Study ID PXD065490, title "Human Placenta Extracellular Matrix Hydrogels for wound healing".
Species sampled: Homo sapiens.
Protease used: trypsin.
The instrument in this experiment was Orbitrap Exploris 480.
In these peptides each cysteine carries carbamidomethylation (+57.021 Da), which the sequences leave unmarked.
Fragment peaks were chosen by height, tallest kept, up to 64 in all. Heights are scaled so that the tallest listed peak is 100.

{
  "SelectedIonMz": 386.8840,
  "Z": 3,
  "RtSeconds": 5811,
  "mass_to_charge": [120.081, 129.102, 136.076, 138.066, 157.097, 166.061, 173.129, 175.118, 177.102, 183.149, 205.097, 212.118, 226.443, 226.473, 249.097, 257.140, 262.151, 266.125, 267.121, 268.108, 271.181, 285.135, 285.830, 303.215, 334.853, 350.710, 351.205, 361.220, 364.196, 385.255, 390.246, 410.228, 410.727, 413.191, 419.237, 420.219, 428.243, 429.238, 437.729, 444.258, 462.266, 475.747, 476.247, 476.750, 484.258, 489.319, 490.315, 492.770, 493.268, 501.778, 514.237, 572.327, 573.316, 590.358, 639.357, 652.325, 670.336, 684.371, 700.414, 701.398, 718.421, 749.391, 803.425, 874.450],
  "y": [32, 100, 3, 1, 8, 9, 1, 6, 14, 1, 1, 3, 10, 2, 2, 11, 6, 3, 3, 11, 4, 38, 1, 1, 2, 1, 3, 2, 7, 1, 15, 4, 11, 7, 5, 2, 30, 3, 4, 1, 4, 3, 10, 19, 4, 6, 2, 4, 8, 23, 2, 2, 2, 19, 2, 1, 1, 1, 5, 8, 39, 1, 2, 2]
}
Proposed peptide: GVFHQTVSRK 99%
Elemental formula: C51H83N17O14
Share of listed intensity explained: 70%
From protein: Collagen alpha-1(VI) chain (COL6A1, P12109)
Position in protein: 1015-1024
Taxon: Homo sapiens
Observed mass: 1157.630 Da
Order not fixed by the main ion series: G1-V2, R9-K10
Annotation:
129.102 a2
718.421 y6
285.135 internal FH
120.081 imm F
428.243 y7^2
501.778 y8^2
590.358 y5
390.246 y3
257.140 internal FH-CO
493.268 y8-NH3^2
157.097 b2
701.398 y6-NH3
413.191 internal FHQ
489.319 y4
419.237 y7-H2O^2
700.414 y6-H2O
492.770 y8-H2O^2
266.125 internal HQ
351.205 y6-NH3^2
514.237 internal FHQT
334.853 y8^3
652.325 b6-H2O
303.215 y2
350.710 y6-H2O^2
670.336 b6
444.258 internal TVSR
285.830 y7^3